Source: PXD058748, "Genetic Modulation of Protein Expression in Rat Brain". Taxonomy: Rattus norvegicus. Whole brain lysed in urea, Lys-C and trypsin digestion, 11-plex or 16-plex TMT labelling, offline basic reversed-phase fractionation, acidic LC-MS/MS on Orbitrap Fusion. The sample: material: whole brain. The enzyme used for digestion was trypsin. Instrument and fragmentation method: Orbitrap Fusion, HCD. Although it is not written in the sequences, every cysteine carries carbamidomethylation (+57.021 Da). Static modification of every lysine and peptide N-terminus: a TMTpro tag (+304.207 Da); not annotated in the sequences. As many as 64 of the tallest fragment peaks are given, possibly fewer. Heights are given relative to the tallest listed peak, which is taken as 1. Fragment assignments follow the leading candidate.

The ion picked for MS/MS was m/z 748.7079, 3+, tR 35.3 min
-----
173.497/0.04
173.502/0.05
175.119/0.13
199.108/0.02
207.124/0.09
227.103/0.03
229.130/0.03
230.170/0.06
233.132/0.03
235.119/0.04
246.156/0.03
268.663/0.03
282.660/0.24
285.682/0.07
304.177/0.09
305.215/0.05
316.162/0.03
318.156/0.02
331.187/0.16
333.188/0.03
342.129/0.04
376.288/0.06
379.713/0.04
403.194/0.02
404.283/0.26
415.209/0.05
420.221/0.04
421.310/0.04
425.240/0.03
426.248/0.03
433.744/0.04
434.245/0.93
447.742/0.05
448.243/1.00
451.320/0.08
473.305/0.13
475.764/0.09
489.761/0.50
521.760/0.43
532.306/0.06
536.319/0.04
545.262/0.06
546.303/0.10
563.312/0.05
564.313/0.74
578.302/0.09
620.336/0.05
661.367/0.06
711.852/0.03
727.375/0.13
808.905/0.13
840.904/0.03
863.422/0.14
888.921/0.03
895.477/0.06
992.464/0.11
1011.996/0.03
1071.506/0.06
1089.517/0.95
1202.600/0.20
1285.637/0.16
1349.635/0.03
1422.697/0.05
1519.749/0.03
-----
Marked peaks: 175.119 y1 | 246.156 y2 | 333.188 y3 | 420.221 y4 | 620.336 y6 | 863.422 y9 | 992.464 y10 | 1089.517 y11 | 545.262 y11++ | 1202.600 y12 | 1349.635 y13 | 840.904 y16++ | 404.283 b1 | 564.313 b2 | 661.367 b3 | 895.477 b5 | 448.243 b5++ | 521.760 b6++ | 578.302 b7++ | 229.130 y2-NH3 | 316.162 y3-NH3 | 403.194 y4-NH3 | 1071.506 y11-H2O | 1285.637 y13-CH4SO | 1422.697 y14-CH4SO | 1519.749 y15-CH4SO | 808.905 y16-CH4SO++ | 546.303 b2-H2O | 376.288 a1 | 536.319 a2 | 727.375 p-CH4SO+++ | 199.108 internal PE-CO | 207.124 internal PH-CO | 227.103 internal PE | 235.119 internal PH | 342.129 internal PED | 305.215 whole tag
Sequence: VCPPHM(+15.99)LPEDGASLSSAR
Probability: 99%
Competing matches: nothing close
Mods: oxidation on M6 | Chemical formula: C88[13C]7H155N25[15N]2O31S2 | Theoretical neutral mass: 2243.0999 Da | Precursor error: +0.9 ppm | Share of listed intensity explained: 65% | Bond coverage: 13 of 17 | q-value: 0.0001 | Protein match: Mitochondrial fission factor (Mff, A0A0G2K2M2) | Organism: Rattus norvegicus | Order not shown by the fragments: P4-H5, D10-A12, S13-L14